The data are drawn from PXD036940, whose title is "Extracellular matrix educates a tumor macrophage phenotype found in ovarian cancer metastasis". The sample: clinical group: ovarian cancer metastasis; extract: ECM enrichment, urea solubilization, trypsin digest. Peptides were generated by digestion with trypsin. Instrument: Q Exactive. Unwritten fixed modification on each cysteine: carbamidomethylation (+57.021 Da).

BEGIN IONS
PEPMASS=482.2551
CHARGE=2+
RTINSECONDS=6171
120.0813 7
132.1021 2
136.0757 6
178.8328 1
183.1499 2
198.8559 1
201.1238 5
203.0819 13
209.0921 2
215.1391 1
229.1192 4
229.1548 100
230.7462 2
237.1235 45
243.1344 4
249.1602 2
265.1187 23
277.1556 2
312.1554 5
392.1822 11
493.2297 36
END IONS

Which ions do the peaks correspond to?
m/z 132.1021: y1
m/z 229.1548: y2
m/z 265.1187: b2
m/z 493.2297: b4
m/z 237.1235: a2
m/z 201.1238: int. LD-CO
m/z 215.1391: int. IE-CO
m/z 229.1192: int. LD
m/z 243.1344: int. IE
m/z 249.1602: int. YL-CO
m/z 277.1556: int. YL
m/z 392.1822: int. YLD
m/z 136.0757: Imm-Y

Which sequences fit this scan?
TYLDIEPI
ID confidence: 95%